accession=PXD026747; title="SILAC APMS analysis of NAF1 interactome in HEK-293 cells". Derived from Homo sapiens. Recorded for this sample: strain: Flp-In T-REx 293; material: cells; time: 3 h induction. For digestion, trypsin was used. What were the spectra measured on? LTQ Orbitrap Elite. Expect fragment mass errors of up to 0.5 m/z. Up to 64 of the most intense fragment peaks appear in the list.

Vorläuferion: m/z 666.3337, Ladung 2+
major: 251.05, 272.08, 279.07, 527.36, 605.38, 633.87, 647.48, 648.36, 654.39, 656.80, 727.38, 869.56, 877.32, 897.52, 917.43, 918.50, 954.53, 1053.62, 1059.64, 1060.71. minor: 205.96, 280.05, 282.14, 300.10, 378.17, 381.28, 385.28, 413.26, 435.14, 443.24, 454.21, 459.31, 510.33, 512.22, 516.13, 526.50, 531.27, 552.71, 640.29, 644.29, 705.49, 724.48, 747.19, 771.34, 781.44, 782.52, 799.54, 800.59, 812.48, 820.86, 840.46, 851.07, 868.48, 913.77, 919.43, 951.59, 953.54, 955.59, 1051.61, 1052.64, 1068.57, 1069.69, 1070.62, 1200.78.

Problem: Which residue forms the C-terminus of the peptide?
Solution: That is lysine (K).

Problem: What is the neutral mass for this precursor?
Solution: From (m/z − 1.00728) × 2 we get 1330.653 Da.

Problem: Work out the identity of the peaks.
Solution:
454.21 → y4
640.29 → y5 +W
727.38 → y6 +S
840.46 → y7 +L
897.52 → y8 +G
954.53 → y9 +G
1053.62 → y10 +V
527.36 → y10 2+
1200.78 → y11 +F
279.07 → b2 +MF
378.17 → b3 +V
435.14 → b4 +G
605.38 → b6 +GL
251.05 → a2
955.59 → y9 isotope

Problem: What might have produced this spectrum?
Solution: MFVGGLSWDTSK[Label:2H(4)]
Probability: 99%
Close rivals: none

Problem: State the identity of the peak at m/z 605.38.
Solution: The peak at m/z 605.38 belongs to b6, i.e. the first 6 residues (MFVGGL), charge 1+.